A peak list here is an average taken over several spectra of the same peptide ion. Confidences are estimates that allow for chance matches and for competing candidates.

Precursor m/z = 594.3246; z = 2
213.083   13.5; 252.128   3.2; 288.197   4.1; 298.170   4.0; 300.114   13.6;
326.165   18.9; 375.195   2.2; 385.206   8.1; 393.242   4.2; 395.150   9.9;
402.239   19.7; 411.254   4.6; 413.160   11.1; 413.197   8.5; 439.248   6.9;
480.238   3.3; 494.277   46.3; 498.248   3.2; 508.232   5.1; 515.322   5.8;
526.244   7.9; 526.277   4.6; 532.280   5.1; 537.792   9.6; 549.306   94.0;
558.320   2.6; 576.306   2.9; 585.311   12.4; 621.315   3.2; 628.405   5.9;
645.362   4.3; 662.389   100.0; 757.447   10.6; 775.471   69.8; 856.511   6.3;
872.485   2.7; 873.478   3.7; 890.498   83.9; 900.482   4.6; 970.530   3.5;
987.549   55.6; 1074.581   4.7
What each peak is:
y2 +LR	288.20
y3 +N	402.24
y4 +F	549.31
y5 +L	662.39
y6 +L	775.47
y7 +D	890.50
y8 +P	987.55
y8^2	494.28
y9 +S	1074.58
y9^2	537.79
b4	413.16
b5 +L	526.24
y4-17	532.28
y5-17	645.36
y7-18	872.49
y7-17	873.48
y8-17	970.53
b4-18	395.15
b5-18	508.23
b6-18	621.32
a5	498.25
precursor-18^2	585.31
PD internal	213.08
SPD internal	300.11
PDL internal	326.17
LFN internal	375.20
SPDL internal	413.20
PDLL internal	439.25
Top hit: (ac)-ASPDLLFNLR
Posterior probability: 99%
Calculated monoisotopic mass: 1186.6346 Da
Backbone bonds with an ion: 8 of 9

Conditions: Source organism: Zea mays. Note that fragmentation was by CID.